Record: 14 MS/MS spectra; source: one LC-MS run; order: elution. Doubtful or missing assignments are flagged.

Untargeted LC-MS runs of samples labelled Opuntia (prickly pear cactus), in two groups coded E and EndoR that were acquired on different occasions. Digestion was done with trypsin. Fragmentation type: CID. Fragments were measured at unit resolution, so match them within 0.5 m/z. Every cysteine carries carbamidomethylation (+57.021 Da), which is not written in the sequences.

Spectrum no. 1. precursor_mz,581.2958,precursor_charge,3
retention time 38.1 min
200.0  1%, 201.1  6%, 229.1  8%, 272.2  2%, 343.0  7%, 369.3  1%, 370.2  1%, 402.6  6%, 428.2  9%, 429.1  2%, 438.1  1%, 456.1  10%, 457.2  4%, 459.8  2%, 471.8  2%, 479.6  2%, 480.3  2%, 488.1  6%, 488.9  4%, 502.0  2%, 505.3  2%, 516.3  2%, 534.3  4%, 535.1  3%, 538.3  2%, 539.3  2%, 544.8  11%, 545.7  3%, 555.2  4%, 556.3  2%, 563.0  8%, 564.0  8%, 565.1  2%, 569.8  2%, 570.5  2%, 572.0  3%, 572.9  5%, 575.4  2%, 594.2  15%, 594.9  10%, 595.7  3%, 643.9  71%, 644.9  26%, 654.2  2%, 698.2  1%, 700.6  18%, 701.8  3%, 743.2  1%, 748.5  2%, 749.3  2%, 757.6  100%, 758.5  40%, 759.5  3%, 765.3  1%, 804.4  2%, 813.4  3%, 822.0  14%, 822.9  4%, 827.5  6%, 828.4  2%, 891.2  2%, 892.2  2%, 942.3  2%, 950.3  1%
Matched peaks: 534.3 (y5), 459.8 (y8++), 488.1 (y9++), 544.8 (y10++), 594.2 (y11++), 643.9 (y12++), 700.6 (y13++), 757.6 (y14++), 822.0 (y15++), 229.1 (b2), 343.0 (b3), 456.1 (b4), 555.2 (b5), 654.2 (b6), 201.1 (a2), 428.2 (a4), 457.2 (b4 isotope), 556.3 (b5 isotope)
Top candidate: VENIVVIGHSCCGGIK
Certainty: 99%
Molecular formula: C73H124N22O23S2 | Theoretical neutral mass: 1740.8651 Da | Cleavages seen: 9 of 15 | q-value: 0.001 | Order taken from the database: H9-C11, C12-K16

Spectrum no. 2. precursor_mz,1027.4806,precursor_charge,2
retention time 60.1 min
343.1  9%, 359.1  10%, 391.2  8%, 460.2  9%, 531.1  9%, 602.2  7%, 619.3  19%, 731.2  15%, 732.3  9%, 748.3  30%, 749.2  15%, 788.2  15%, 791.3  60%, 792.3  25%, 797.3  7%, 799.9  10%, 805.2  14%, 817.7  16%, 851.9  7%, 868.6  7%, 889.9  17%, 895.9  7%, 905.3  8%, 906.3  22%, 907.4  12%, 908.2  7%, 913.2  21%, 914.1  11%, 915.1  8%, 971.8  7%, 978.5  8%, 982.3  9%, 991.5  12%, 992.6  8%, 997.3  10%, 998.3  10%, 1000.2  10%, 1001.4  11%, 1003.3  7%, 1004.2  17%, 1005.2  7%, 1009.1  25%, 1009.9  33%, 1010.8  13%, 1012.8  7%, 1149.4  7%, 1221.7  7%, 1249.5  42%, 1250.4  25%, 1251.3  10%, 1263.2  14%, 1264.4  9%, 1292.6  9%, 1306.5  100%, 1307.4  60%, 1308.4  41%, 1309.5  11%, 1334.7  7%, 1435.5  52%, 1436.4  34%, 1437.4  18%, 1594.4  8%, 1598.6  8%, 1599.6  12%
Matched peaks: 359.1 (y3), 460.2 (y4), 531.1 (y5), 791.3 (y7), 906.3 (y8), 1249.5 (y11), 1306.5 (y12), 1435.5 (y13), 1598.6 (y14), 799.9 (y14++), 343.1 (b3), 619.3 (b5), 748.3 (b6), 805.2 (b7), 1594.4 (b14), 1003.3 (y9-H2O), 602.2 (b5-NH3), 731.2 (b6-NH3), 788.2 (b7-NH3), 732.3 (b6-NH3 isotope), 749.2 (b6 isotope), 792.3 (y7 isotope), 907.4 (y8 isotope), 1250.4 (y11 isotope), 1307.4 (y12 isotope), 1436.4 (y13 isotope)
Top candidate: VENLYEGPMDDPYATAIR
Certainty: 99%
Molecular formula: C90H136N22O31S | Theoretical neutral mass: 2052.9463 Da | Cleavages seen: 10 of 17 | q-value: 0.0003 | Order taken from the database: V1-N3, P8-D10, P12-Y13, A16-R18

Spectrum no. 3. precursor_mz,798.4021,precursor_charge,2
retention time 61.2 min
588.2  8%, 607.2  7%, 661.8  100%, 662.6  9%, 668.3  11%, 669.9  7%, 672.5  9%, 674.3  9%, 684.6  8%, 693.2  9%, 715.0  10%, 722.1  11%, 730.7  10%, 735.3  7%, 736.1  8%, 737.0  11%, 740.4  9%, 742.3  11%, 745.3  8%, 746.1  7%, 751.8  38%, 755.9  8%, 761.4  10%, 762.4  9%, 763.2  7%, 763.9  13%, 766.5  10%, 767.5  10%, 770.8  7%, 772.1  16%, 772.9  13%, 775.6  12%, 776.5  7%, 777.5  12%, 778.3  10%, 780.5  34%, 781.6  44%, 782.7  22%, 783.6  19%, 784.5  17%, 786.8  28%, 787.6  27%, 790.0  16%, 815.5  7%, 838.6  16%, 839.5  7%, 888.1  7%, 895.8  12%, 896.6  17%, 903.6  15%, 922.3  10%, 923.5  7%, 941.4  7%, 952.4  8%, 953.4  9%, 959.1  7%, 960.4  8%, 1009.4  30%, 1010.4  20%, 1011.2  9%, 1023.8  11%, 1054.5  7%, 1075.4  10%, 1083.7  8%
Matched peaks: 607.2 (y5), 736.1 (y6), 922.3 (y7), 1009.4 (y8), 674.3 (b7), 1010.4 (y8 isotope)
Top candidate: LFVGGISWETTEEK
Certainty: 65%

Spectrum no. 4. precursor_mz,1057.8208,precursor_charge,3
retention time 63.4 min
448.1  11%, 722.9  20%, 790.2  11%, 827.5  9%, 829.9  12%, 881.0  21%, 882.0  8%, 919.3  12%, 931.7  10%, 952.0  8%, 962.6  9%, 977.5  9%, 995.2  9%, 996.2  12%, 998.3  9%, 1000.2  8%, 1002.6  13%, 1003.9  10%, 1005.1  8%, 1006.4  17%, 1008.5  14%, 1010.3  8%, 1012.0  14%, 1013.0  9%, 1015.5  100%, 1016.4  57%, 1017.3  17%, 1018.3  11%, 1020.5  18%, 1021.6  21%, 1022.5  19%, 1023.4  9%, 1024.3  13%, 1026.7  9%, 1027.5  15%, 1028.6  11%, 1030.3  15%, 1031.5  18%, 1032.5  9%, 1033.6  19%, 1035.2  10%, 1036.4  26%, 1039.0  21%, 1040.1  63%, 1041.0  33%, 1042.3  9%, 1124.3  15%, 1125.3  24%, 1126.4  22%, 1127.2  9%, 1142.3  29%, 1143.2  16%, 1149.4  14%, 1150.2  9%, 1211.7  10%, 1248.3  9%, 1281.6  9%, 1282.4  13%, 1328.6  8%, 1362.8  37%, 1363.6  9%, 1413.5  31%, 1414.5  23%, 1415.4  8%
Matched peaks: 448.1 (y4), 790.2 (y7), 919.3 (y8), 1020.5 (y9), 1149.4 (y10), 722.9 (y13++), 1015.5 (y18++), 1328.6 (y24++), 1142.3 (b11), 962.6 (b18++), 1012.0 (b19++), 1362.8 (b25++), 1413.5 (b26++), 1143.2 (b11 isotope), 1150.2 (y10 isotope)
Top candidate: GNWGTPTDEIAPETEEPVVETEENVTAEK
Certainty: 90%
Molecular formula: C135H207N33O55 | Theoretical neutral mass: 3170.4415 Da | Cleavages seen: 10 of 28 | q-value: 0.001 | Order taken from the database: G1-T5, P6-A11, P12-E16, P17-V18, E23-V25, A27-K29

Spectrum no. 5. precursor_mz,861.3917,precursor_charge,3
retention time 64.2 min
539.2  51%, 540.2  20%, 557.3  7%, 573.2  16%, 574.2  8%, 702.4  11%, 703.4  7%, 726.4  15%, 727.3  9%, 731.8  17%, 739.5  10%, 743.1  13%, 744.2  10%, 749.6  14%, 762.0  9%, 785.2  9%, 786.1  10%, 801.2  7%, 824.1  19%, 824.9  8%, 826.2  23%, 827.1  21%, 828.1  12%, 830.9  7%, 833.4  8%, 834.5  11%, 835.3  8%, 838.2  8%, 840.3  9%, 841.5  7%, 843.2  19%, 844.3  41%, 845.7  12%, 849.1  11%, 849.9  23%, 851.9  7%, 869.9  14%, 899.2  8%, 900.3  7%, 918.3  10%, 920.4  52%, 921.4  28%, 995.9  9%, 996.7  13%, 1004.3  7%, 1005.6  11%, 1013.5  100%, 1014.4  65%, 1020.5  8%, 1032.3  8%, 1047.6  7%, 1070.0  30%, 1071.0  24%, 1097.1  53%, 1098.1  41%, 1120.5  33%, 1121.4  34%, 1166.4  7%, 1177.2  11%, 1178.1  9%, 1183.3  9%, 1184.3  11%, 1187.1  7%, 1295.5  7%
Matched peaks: 1047.6 (y10), 869.9 (y16++), 920.4 (y17++), 1013.5 (y18++), 1070.0 (y19++), 1120.5 (y20++), 1177.2 (y21++), 785.2 (y21+++), 557.3 (b5), 844.3 (b7), 539.2 (b5-H2O), 726.4 (b6-NH3), 540.2 (b5-H2O isotope), 727.3 (b6-NH3 isotope)
Top candidate: DNLTLWTSDMQDDGADEIKEASK
Certainty: 90%
Molecular formula: C107H168N28O44S | Theoretical neutral mass: 2581.1490 Da | Cleavages seen: 7 of 22 | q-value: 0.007 | Order taken from the database: D1-N2, S8-D13, G14-K23

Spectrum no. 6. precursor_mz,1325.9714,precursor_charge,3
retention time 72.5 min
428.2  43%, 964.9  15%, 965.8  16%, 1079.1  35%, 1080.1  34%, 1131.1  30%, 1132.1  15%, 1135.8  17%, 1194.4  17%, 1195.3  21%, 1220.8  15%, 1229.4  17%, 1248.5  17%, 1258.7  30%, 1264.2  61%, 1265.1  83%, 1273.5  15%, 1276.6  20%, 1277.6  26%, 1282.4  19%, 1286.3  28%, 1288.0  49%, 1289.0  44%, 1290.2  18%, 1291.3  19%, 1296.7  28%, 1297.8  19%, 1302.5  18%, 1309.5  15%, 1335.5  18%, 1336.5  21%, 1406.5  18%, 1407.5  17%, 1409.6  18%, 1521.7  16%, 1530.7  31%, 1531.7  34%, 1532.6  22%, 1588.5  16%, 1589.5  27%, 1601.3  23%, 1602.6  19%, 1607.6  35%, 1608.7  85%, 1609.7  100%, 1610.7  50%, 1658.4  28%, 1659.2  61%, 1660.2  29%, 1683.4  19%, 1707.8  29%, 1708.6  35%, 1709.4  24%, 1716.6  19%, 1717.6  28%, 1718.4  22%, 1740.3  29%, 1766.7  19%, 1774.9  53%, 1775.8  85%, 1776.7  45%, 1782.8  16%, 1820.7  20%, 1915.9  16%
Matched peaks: 428.2 (y4), 1248.5 (y11), 1335.5 (y12), 1406.5 (y13), 1607.6 (y15), 1194.4 (y22++), 1409.6 (y25++), 1530.7 (y27++), 1608.7 (y29++), 1658.4 (y30++), 1707.8 (y31++), 1264.2 (y34+++), 1288.0 (y35+++), 1296.7 (b12), 1588.5 (b14), 1716.6 (b15), 964.9 (b17++), 1079.1 (b19++), 1135.8 (b20++), 1602.6 (b29++), 1774.9 (b32++), 1521.7 (y27-H2O++), 1276.6 (y23++ or b23-H2O++), 1297.8 (b12 isotope), 1407.5 (y13 isotope)
Top candidate: DAPMFVVGVNEHEYKPDLDIVSNASCTTNCLAPLAK
Certainty: 99%
Molecular formula: C172H271N45O57S3 | Theoretical neutral mass: 3974.8853 Da | Cleavages seen: 19 of 35 | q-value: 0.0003 | Order taken from the database: P3-F5, G8-V9, N10-E11, E13-Y14, P16-D17, L18-D19, S22-N23, C26-N29, C30-A32, P33-K36

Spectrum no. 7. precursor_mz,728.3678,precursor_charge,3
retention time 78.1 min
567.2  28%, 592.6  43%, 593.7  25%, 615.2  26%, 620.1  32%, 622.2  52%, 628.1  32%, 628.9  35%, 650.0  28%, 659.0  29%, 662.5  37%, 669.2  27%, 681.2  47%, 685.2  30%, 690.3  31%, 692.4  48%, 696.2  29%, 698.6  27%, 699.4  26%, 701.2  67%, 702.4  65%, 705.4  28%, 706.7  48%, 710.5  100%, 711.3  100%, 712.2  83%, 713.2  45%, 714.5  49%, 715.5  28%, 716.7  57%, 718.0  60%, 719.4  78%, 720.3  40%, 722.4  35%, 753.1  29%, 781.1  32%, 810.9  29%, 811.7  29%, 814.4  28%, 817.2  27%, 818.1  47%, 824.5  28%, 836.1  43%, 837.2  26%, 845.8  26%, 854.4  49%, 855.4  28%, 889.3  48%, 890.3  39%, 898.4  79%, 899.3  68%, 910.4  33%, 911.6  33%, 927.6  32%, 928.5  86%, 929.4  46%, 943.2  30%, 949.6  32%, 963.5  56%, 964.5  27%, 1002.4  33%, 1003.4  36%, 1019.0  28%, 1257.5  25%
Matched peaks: 567.2 (y5), 928.5 (y8), 622.2 (y11++), 690.3 (y12++), 810.9 (y15++), 854.4 (y16++), 963.5 (y18++), 1019.0 (b20++), 722.4 (precursor-H2O+++), 929.4 (y8 isotope)
Top candidate: GTVAFSAGLHGWAFTLSDFAK
Certainty: 98%
Molecular formula: C103H147N25O28 | Theoretical neutral mass: 2182.0847 Da | Cleavages seen: 8 of 20 | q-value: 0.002 | Order taken from the database: G1-V3, A4-F5, A7-L9, G11-A13, F14-L16, S17-A20

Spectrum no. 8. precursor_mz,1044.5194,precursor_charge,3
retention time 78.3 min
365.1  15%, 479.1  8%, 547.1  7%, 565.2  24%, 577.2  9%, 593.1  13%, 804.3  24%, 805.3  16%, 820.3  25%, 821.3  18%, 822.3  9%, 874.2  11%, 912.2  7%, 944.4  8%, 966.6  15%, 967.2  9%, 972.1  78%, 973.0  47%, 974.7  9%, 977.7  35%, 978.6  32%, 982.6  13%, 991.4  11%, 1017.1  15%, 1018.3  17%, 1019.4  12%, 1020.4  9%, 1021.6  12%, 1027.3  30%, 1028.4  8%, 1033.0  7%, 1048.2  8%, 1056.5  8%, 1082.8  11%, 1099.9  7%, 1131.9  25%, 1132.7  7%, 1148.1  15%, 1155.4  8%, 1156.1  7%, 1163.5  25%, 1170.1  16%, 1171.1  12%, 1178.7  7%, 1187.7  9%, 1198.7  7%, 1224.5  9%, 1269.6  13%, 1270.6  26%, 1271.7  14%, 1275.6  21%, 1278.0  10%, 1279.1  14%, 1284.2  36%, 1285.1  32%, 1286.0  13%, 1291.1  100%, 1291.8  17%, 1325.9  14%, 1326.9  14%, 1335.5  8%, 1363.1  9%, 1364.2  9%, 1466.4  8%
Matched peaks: 577.2 (y5), 804.3 (y7), 1018.3 (y9), 1284.2 (y24++), 1466.4 (y28++), 565.2 (b6), 1278.0 (b25++), 1335.5 (b26++), 547.1 (b6-H2O), 805.3 (y7 isotope), 1019.4 (y9 isotope)
Top candidate: TVPPAVPGIM[+15.9949]FLSGGQSEEEATLNLNAMNK
Certainty: 55%

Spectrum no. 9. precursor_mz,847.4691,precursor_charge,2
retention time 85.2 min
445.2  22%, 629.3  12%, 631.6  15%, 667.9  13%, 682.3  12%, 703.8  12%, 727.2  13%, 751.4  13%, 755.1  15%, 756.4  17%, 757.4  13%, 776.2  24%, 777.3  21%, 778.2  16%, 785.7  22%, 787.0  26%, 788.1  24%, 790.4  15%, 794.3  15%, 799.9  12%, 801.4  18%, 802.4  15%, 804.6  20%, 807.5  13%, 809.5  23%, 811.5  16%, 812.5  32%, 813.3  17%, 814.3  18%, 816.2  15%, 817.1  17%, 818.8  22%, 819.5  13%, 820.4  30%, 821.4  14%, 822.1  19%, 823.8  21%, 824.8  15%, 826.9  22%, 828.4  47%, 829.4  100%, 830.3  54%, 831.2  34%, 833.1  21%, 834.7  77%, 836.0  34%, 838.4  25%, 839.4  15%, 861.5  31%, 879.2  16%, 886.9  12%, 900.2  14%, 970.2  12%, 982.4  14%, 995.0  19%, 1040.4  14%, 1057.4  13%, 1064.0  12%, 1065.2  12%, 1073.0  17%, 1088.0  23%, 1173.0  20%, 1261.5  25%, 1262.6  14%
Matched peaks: 445.2 (y4), 629.3 (y6), 1040.4 (y9), 838.4 (precursor-H2O++)
Top candidate: AGADIILTYFALQAAR
Certainty: 90%
Molecular formula: C78H124N20O22 | Theoretical neutral mass: 1692.9199 Da | Cleavages seen: 3 of 15 | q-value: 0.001 | Order taken from the database: A1-L7, T8-F10, A11-L12, Q13-R16

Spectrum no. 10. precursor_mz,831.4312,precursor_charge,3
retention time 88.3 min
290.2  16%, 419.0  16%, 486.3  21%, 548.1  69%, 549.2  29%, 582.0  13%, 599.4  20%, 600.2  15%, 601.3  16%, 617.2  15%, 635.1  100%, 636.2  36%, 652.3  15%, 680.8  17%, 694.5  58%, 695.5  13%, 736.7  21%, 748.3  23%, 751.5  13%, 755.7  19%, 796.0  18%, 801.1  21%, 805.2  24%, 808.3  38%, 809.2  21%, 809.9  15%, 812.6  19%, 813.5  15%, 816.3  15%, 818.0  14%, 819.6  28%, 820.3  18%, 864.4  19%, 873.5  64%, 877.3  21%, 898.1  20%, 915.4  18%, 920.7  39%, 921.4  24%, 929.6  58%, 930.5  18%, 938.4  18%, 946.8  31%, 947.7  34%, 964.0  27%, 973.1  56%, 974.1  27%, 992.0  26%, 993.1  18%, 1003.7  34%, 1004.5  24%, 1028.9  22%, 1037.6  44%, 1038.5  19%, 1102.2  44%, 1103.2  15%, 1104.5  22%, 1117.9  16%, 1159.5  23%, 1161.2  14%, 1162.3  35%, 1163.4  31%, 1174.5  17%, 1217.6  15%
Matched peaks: 290.2 (y2), 419.0 (y3), 548.1 (y4), 635.1 (y5), 748.3 (y6), 877.3 (y7), 1162.3 (y10), 582.0 (y10++), 1104.5 (b9), 1217.6 (b10), 694.5 (b12++), 808.3 (b14++), 929.6 (b16++), 973.1 (b17++), 1037.6 (b18++), 1102.2 (b19++), 1159.5 (b20++), 617.2 (y5-H2O), 964.0 (b17-H2O++), 549.2 (y4 isotope), 636.2 (y5 isotope), 1163.4 (y10 isotope)
Top candidate: YKELQDIITILGLDELSEEDR
Certainty: 99%
Molecular formula: C109H178N26O40 | Theoretical neutral mass: 2491.2694 Da | Cleavages seen: 11 of 20 | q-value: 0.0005 | Order taken from the database: Y1-T9, L13-D14

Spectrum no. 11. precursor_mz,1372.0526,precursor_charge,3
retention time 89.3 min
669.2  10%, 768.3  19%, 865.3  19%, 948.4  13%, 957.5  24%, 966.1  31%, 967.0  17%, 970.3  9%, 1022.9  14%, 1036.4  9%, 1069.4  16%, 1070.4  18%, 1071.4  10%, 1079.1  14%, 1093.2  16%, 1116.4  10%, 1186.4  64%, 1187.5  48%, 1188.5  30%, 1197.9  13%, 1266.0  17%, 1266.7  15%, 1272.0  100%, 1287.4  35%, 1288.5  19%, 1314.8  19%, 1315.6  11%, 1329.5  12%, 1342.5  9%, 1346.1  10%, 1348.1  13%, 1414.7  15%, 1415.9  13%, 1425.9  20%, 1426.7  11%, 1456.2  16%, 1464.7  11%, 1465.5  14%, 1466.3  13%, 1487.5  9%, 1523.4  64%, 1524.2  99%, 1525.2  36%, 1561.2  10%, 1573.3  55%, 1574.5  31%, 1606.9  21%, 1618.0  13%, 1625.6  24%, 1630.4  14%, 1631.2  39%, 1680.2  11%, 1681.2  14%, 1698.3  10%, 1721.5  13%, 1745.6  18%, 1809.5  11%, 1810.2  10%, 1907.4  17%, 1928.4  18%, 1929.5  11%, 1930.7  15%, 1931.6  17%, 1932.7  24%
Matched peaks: 1186.4 (y11), 1287.4 (y12), 1930.7 (y18), 966.1 (y18++), 1079.1 (y20++), 1523.4 (y30++), 1630.4 (y32++), 1680.2 (y33++), 1907.4 (y37++), 1272.0 (y37+++), 970.3 (b9), 1069.4 (b10), 1036.4 (b21++), 1197.9 (b24++), 1314.8 (b26++), 1464.7 (b29++), 1698.3 (b34++), 1928.4 (b38++), 1573.3 (y31++ or y15), 1187.5 (y11 isotope), 1288.5 (y12 isotope), 1931.6 (y18 isotope)
Top candidate: MGIPVEEVDVPVVGGHAGITILPLFSQATPAANLSEEDLK
Certainty: 90%
Molecular formula: C184H297N45O59S | Theoretical neutral mass: 4113.1344 Da | Cleavages seen: 14 of 39 | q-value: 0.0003 | Order taken from the database: M1-I3, P4-E7, P11-T20, P23-L24, F25-S26, Q27-A28, P30-L34, S35-D38, L39-K40

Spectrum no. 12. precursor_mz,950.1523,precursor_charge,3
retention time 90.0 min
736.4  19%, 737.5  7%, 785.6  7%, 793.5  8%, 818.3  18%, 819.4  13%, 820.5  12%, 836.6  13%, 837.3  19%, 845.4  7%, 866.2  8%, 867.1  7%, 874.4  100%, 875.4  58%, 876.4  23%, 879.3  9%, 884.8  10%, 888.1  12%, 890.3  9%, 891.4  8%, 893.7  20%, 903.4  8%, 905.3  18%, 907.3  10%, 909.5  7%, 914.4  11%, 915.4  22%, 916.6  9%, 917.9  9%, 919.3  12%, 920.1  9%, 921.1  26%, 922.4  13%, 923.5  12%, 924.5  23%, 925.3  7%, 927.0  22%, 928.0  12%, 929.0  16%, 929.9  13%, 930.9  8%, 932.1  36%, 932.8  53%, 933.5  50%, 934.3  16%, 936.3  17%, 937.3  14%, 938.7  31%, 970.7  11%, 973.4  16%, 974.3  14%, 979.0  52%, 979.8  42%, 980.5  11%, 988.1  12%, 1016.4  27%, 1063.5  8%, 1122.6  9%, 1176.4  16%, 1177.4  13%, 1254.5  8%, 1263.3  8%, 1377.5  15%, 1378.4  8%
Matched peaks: 874.4 (y8), 973.4 (y9), 736.4 (y14++), 793.5 (y15++), 893.7 (y17++), 818.3 (b7), 932.1 (b8), 1063.5 (b9), 1176.4 (b10), 1377.5 (b12), 888.1 (b16++), 938.7 (b17++), 988.1 (b18++), 979.0 (b18-H2O++), 1263.3 (y24++ or b11), 875.4 (y8 isotope), 1177.4 (b10 isotope), 1378.4 (b12 isotope)
Top candidate: YCPNALVNMISNPVNSTVPIAAEVFK
Certainty: 90%
Molecular formula: C127H202N32O38S2 | Theoretical neutral mass: 2847.4299 Da | Cleavages seen: 9 of 25 | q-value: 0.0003 | Order taken from the database: Y1-V7, P13-S16, P19-K26

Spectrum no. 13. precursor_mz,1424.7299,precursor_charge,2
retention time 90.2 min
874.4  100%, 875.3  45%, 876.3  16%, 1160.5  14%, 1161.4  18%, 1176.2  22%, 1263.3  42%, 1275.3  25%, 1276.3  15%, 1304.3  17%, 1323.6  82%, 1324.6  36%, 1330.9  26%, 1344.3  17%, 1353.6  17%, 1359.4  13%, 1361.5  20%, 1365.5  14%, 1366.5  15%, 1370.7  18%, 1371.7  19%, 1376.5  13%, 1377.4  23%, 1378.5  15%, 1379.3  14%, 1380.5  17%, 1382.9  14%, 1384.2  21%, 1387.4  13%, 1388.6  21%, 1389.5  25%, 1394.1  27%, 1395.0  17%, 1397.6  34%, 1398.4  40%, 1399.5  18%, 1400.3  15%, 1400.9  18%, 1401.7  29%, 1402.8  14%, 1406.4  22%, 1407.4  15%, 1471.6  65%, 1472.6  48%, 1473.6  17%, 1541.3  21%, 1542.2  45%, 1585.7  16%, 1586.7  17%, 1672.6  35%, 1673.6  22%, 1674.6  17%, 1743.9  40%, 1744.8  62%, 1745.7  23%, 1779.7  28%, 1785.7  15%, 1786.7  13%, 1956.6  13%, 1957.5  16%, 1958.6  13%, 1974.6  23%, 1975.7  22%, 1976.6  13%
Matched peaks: 874.4 (y8), 1161.4 (y11), 1275.3 (y12), 1471.6 (y14), 1585.7 (y15), 1672.6 (y16), 1785.7 (y17), 1176.2 (b10), 1263.3 (b11), 1377.4 (b12), 1974.6 (b18), 1359.4 (b12-H2O), 1956.6 (b18-H2O), 875.3 (y8 isotope), 1276.3 (y12 isotope), 1378.5 (b12 isotope), 1472.6 (y14 isotope), 1586.7 (y15 isotope), 1673.6 (y16 isotope), 1786.7 (y17 isotope), 1957.5 (b18-H2O isotope), 1975.7 (b18 isotope)
Top candidate: YCPNALVNMISNPVNSTVPIAAEVFK
Certainty: 90%
Molecular formula: C127H202N32O38S2 | Theoretical neutral mass: 2847.4299 Da | Cleavages seen: 7 of 25 | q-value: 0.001 | Order taken from the database: Y1-M9, P13-V14, S16-V18, P19-K26

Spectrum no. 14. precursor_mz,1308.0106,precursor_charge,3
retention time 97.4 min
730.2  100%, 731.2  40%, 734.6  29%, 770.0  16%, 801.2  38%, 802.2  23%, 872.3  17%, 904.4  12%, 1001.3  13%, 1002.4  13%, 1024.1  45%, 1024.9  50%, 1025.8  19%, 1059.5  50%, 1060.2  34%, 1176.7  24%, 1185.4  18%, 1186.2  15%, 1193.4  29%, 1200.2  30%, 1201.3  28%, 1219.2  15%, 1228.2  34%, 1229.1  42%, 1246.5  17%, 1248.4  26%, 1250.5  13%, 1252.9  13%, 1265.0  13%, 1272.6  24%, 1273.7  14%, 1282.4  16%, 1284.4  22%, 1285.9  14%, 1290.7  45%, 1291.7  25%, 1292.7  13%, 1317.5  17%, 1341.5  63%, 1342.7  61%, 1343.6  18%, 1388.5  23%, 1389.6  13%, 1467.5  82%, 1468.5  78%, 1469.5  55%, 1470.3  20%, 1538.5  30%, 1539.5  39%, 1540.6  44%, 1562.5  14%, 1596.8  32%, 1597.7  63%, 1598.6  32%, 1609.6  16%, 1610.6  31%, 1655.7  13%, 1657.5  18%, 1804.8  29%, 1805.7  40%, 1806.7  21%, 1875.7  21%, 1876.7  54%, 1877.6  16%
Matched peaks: 730.2 (y6), 801.2 (y7), 872.3 (y8), 1001.3 (y9), 1200.2 (y12), 1467.5 (y15), 1538.5 (y16), 770.0 (y16++), 1609.6 (y17), 904.4 (y19++), 1024.1 (y22++), 1059.5 (y23++), 1176.7 (y25++), 1290.7 (y28++), 1597.7 (y34++), 1185.4 (b10), 1341.5 (b12), 1657.5 (b16), 1875.7 (b18), 1228.2 (b25++), 1596.8 (b34++), 1219.2 (b25-H2O++), 1804.8 (b17 or y37++), 731.2 (y6 isotope), 802.2 (y7 isotope), 1186.2 (b10 isotope), 1201.3 (y12 isotope), 1468.5 (y15 isotope)
Top candidate: ILSDWLQDTLGVSAASFAPAAVVAAPVAGAAEAAPEVEEK
Certainty: 90%
Molecular formula: C176H277N43O58 | Theoretical neutral mass: 3921.0048 Da | Cleavages seen: 16 of 39 | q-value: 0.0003 | Order taken from the database: I1-L6, Q7-L10, G11-V12, S13-A15, P19-A21, P26-A28, G29-A31, P35-K40